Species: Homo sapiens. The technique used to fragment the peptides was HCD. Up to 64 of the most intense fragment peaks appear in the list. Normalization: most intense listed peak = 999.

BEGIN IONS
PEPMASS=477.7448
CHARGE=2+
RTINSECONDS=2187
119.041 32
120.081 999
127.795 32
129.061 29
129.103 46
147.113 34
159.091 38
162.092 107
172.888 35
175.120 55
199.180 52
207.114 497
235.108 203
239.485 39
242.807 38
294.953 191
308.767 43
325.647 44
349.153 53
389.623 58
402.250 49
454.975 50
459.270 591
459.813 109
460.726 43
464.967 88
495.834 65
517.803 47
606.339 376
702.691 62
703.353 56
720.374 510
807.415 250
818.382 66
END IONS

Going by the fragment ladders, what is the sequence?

Precursor (2+) at m/z 477.7448: neutral mass 953.475 Da.

y series, reading in from the C-terminus, initial value water plus a proton (19.018):
y1 175.120: +156.102 = R
y3 402.250: +227.130 = a gap (could be A + R, or L/I + N, or Q + V, in either order)
y4 459.270: +57.020 = G
y5 606.339: +147.069 = F
y7 807.415: +201.076 = a gap (could be N + S, in either order)
From the final y ion to the full peptide (MH+): 147.07 = F

From a start of one proton (1.007), the b ions read from the N-terminal end:
b2 235.108: +234.101 = a gap (could be A + Y, or F + S, or H + P, in either order)
b3 349.153: +114.045 = N

Given the precursor mass, the b ion at 235.108 and the y ion at 807.415 break bonds that are 87.03 apart: S

Putting the steps together: FSNFG<gap 227.130>R. This is not a full sequence.

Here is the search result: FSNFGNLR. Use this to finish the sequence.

NL accounts for the 227.130 gap (calc. 227.127).
The peptide's calculated mass is 953.472 Da.

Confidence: 99%
Assigned peaks:
120.081  Imm-F
175.120  y1
207.114  a2
235.108  b2
349.153  b3
402.250  y3
459.270  y4
606.339  y5
703.353  y6-NH3
807.415  y7